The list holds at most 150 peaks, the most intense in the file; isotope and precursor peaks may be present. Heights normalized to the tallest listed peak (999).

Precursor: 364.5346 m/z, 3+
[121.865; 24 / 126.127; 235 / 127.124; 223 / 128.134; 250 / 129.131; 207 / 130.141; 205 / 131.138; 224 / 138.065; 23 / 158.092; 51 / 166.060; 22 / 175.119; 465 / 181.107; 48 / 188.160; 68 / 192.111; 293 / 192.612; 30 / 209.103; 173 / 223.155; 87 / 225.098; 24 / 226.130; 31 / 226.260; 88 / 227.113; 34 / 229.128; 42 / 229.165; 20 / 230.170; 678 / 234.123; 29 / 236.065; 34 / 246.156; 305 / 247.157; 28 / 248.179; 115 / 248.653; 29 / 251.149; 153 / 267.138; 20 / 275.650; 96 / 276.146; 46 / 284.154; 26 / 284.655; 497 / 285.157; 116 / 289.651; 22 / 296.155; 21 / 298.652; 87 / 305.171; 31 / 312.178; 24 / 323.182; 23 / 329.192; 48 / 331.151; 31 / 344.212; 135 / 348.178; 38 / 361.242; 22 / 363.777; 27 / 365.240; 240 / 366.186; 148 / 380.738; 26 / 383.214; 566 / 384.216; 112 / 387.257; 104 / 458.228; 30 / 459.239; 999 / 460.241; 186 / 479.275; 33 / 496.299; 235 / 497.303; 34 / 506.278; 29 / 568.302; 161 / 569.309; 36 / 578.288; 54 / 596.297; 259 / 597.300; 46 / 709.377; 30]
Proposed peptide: [+229.1629]-NDHLHAR [0.99]
PTMs: a TMT 6/10/11-plex tag on the N-terminus; Theoretical neutral mass: 1090.5835 Da; Precursor error: -1.4 ppm; Matched intensity: 77%; Bond coverage: 6 of 6; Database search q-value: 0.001; Source protein: Bublin coiled-coil protein (BBLN, Q9BUW7); Organism: Homo sapiens; Precursor neutral mass: 1090.582 Da; Order taken from the database: none
Explained peaks:
126.127	reporter
127.124	reporter
128.134	reporter
129.131	reporter
130.141	reporter
131.138	reporter
158.092	y1-NH3
175.119	y1
181.107	internal HA-CO
192.111	y3²⁺
192.612	y3²⁺ isotope
209.103	internal HA
223.155	internal HL-CO
229.128	y2-NH3
230.170	whole tag
246.156	y2
247.157	y2 isotope
248.653	y4²⁺
251.149	internal HL
289.651	b3-H2O²⁺
298.652	b3²⁺
344.212	b1
366.186	y3-NH3
383.214	y3
384.216	y3 isotope
459.239	b2
460.241	b2 isotope
479.275	y4-NH3
496.299	y4
497.303	y4 isotope
568.302	a3
569.309	a3 isotope
578.288	b3-H2O
596.297	b3
597.300	b3 isotope
709.377	b4

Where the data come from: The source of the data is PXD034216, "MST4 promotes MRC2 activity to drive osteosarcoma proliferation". Sampled organism(s): Homo sapiens. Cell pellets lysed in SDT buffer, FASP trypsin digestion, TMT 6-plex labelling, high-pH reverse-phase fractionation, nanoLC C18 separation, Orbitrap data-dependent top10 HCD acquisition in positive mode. The digest was prepared with trypsin. Instrument: Orbitrap Fusion; fragmentation: HCD.